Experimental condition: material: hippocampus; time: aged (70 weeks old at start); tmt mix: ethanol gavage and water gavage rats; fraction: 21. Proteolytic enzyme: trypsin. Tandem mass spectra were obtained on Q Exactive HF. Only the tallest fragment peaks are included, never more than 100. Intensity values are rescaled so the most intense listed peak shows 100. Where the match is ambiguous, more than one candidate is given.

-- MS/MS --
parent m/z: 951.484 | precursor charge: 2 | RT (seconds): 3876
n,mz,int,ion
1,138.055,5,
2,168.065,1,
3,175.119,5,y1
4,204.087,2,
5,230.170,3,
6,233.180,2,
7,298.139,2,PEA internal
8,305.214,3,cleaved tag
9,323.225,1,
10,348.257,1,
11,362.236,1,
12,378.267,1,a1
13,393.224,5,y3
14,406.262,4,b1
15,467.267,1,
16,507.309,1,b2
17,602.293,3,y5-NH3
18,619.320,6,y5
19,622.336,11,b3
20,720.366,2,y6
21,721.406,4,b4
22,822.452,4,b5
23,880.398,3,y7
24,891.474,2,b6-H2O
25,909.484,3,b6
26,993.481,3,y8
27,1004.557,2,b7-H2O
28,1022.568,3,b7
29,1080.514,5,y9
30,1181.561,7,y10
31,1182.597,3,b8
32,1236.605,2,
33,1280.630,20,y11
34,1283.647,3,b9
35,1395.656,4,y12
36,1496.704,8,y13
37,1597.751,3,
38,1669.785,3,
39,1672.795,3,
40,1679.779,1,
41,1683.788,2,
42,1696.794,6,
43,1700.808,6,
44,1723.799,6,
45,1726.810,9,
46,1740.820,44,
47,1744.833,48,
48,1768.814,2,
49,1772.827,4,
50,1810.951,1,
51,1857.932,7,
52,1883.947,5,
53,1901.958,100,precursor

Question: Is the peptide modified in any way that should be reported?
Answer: Yes (a TMTpro tag on the N-terminus and carbamidomethylation on C8).

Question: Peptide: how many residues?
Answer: It has 14 residues.

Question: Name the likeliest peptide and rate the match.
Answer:
1. [TMTpro]-TTDVTSLC[Carbamidomethyl]TPEAFR (0.99)

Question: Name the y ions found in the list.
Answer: y1, y3, y5, y6, y7, y8, y9, y10, y11, y12 and y13.

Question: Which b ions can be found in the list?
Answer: b1, b2, b3, b4, b5, b6, b7, b8 and b9.

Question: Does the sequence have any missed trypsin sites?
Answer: No, none.